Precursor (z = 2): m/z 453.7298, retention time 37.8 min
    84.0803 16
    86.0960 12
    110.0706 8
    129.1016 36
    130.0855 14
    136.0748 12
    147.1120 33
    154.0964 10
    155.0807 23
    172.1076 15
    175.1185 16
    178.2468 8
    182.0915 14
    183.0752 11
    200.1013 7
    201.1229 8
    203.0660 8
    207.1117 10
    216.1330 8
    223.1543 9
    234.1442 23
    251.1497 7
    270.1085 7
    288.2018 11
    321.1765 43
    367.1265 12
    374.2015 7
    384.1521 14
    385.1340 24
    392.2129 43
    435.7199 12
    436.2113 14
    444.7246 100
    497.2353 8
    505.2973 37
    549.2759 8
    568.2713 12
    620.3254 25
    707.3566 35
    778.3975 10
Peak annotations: 444.7246 is prec-H2O++, 321.1765 is y3, 392.2129 is y4, 505.2973 is y5, 129.1016 is y1-H2O, 707.3566 is y7, 147.1120 is y1, 620.3254 is y6, 385.1340 is b4-NH3, 234.1442 is y2, 84.0803 is imm K-NH3, 172.1076 is a2, 182.0915 is b2-H2O, 130.0855 is y1-NH3, 384.1521 is b4-H2O, 568.2713 is b6-H2O, 86.0960 is imm L/I, 183.0752 is b2-NH3, 778.3975 is y8, 216.1330 is y2-H2O, 203.0660 is internal SD, 497.2353 is b5-H2O, 200.1013 is b2, 374.2015 is y4-H2O, 270.1085 is b3-NH3
Peptide: QASDLASSK (confident, 99%)
Elemental formula: C36H63N11O16
Calculated mass: 905.4454 Da
Precursor mass error: -0.4 ppm
Measured neutral mass: 905.445 Da

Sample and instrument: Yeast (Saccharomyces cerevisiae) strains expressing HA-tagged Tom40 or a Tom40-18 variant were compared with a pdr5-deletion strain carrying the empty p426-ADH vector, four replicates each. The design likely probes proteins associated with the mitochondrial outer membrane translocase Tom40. Experimental condition: organism: Saccharomyces cerevisiae. Peptides were generated by digestion with trypsin. Fragmentation by HCD.